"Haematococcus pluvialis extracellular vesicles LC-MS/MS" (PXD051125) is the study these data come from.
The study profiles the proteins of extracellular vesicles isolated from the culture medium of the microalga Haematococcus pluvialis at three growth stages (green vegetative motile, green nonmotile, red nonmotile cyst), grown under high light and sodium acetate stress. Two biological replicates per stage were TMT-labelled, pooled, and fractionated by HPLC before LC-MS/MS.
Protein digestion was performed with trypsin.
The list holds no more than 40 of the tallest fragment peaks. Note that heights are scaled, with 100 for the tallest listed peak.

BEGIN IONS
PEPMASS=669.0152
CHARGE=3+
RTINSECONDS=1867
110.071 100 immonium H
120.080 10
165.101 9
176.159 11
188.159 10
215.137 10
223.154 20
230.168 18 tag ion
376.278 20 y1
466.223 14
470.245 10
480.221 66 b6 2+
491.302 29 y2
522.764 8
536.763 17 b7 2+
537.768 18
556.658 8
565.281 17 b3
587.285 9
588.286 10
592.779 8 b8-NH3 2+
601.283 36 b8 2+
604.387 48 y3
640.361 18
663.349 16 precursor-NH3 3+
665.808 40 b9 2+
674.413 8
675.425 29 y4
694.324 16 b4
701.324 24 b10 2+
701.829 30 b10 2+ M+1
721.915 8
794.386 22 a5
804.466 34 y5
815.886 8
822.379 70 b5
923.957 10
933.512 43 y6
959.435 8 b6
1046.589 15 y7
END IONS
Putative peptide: [TMT6plex]-YGDEQHLEEALDK[TMT6plex]
Match confidence: 99%
Runners-up: none
Mods: a TMT 6/10/11-plex tag on the N-terminus and a TMT 6/10/11-plex tag on K13 | Molecular formula: C82[13C]8H139N19[15N]2O30 | Theoretical neutral mass: 2004.0206 Da | Intensity explained: 78% | Observed mass: 2004.024 Da